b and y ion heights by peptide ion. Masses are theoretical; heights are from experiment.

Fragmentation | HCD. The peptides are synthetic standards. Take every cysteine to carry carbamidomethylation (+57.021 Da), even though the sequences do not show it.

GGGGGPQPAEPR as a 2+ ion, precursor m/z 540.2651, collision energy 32
115.0502	1% = b2
172.0717	3% = b3
175.1190	2% = y1
229.0931	3% = b4
272.1717	41% = y2
286.1146	9% = b5
349.1850	1% = y6(2+)
383.1674	2% = b6
397.7114	17% = y7(2+)
401.2143	5% = y3
426.2221	3% = y8(2+)
454.7329	1% = y9(2+)
472.2514	4% = y4
483.2436	2% = y10(2+)
511.2259	6% = b7
511.7543	1% = y11(2+)
569.3042	100% = y5
608.2787	1% = b8
679.3158	1% = b9
697.3628	5% = y6
794.4155	17% = y7
808.3584	2% = b10
851.4370	4% = y8
908.4584	1% = y9
965.4799	1% = y10

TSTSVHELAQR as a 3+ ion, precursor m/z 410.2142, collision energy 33
175.1190	58% = y1
189.0870	30% = b2
303.1775	5% = y2
307.1506	6% = b6(2+)
374.2146	32% = y3
377.2037	100% = y6(2+)
426.7379	12% = y7(2+)
428.2140	6% = b8(2+)
470.2540	28% = y8(2+)
487.2987	51% = y4
520.7778	45% = y9(2+)
564.2938	38% = y10(2+)
616.3413	75% = y5
753.4002	59% = y6
852.4686	8% = y7
939.5007	7% = y8

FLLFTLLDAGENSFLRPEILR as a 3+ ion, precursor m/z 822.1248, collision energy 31
175.1190	14% = y1
261.1598	100% = b2
374.2438	32% = b3
622.3599	7% = b5
622.8591	15% = y10(2+)
627.3824	7% = y5
687.3804	10% = y11(2+)
715.8912	19% = y12(2+)
751.4097	61% = y13(2+)
808.9232	69% = y14(2+)
865.4652	89% = y15(2+)
922.0073	63% = y16(2+)
972.5311	89% = y17(2+)
1046.0653	61% = y18(2+)
1102.6073	30% = y19(2+)

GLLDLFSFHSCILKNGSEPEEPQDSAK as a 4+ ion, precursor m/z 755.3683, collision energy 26
147.1128	4% = y1
171.1128	59% = b2
218.1499	2% = y2
284.1969	29% = b3
305.1819	8% = y3
323.1638	19% = y6(2+)
387.6851	1% = y7(2+)
399.2238	34% = b4
420.2089	3% = y4
500.7327	57% = y9(2+)
512.3079	14% = b5
548.2675	2% = y5
565.2540	1% = y10(2+)
645.3203	43% = y6
659.3763	4% = b6
694.3022	2% = y13(2+)
709.3322	8% = y19(3+)
758.3497	13% = y14(2+)
758.3549	13% = y20(3+)
774.3629	12% = y7
787.3656	21% = y21(3+)
814.8917	4% = y15(2+)
836.3884	66% = y22(3+)
871.4338	3% = y16(2+)
874.0831	43% = y23(3+)
903.4054	5% = y8
912.4254	100% = y24(3+)
950.1201	70% = y25(3+)
951.4491	10% = y17(2+)
994.9651	6% = y18(2+)
1000.4582	31% = y9
1010.0038	9% = b18(2+)
1063.4946	5% = y19(2+)
1123.0515	2% = b20(2+)
1129.5007	3% = y10
1180.5448	4% = y21(2+)
1187.5729	2% = b21(2+)
1216.5328	3% = y11
1273.5543	3% = y12
1387.5972	3% = y13
1503.7665	2% = b13

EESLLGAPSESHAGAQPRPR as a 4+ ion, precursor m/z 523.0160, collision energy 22
259.0925	5% = b2
346.1245	2% = b3
426.7436	1% = y8(2+)
459.2086	2% = b4
463.9042	51% = y13(3+)
487.5833	9% = y14(3+)
506.5904	100% = y15(3+)
538.7891	1% = y10(2+)
544.2852	39% = y16(3+)
572.2926	2% = b5
581.9798	2% = y17(3+)
610.9905	6% = y18(3+)
646.8264	2% = y12(2+)
695.3527	13% = y13(2+)
730.8713	1% = y14(2+)
759.3820	7% = y15(2+)
815.9241	3% = y16(2+)